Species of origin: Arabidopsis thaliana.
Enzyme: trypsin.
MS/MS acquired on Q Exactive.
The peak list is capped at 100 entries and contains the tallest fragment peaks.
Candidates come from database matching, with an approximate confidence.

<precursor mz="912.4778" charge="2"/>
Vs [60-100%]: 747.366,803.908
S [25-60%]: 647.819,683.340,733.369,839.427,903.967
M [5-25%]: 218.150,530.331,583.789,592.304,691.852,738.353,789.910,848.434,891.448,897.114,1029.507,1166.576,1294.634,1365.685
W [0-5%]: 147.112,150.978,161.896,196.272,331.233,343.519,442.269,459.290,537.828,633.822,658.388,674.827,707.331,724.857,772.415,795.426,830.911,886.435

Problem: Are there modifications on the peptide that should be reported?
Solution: No, none to report.

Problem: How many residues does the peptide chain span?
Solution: 15 residues.

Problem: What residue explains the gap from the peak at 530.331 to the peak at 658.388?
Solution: The interval measures 128.057 and matches glutamine (Q), residue mass 128.059.

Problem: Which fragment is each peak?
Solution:
747.366  b12++
803.908  b13++
903.967  precursor-NH3++
839.427  b14++
683.340  b11++
647.819  b10++
1029.507  b8
1166.576  b9
1294.634  b10
738.353  b12-H2O++
530.331  y5
583.789  b9++
1365.685  b11
218.150  y2
772.415  b6
442.269  y4-NH3
658.388  y6
830.911  b14-NH3++
459.290  y4
674.827  b11-NH3++
331.233  y3
147.112  y1

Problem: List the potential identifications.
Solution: RPLNYQQEHQAQIAK (99%)